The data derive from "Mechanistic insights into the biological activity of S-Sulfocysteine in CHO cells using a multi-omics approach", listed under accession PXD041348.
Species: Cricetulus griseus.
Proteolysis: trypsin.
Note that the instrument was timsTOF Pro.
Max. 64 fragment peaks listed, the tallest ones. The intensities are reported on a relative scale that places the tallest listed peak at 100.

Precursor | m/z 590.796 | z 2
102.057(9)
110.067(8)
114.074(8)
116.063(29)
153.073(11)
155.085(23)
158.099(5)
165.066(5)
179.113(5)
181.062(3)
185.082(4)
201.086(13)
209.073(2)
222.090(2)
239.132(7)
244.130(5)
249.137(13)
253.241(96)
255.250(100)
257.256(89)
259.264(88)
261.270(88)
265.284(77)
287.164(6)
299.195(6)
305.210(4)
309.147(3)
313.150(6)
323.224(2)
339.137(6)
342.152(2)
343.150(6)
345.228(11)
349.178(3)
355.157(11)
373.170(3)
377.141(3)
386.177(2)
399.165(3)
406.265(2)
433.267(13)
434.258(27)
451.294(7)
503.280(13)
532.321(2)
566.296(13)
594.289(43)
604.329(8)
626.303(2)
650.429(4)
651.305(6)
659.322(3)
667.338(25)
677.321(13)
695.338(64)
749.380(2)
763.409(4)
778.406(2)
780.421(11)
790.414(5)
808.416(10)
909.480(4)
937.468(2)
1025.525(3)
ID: [TMTpro]-EC[Carbamidomethyl]TIEAT[Dehydrated]A (good)
PTMs: a TMTpro tag on the N-terminus, carbamidomethylation on C2 and dehydration on T7
Elemental formula: C43[13C]7H82N10[15N]2O18S
Theoretical neutral mass: 1179.5766 Da
Cleavages seen: 5 of 7
Order not shown by the fragments: A6-A8
Identified fragments: y3 (244.130), y4 (373.170), b1 (434.258), b2 (594.289), b3 (695.338), b4 (808.416), b5 (937.468), b3-H2O (677.321), b4-H2O (790.414), a1 (406.265), a2 (566.296), a3 (667.338), a4 (780.421)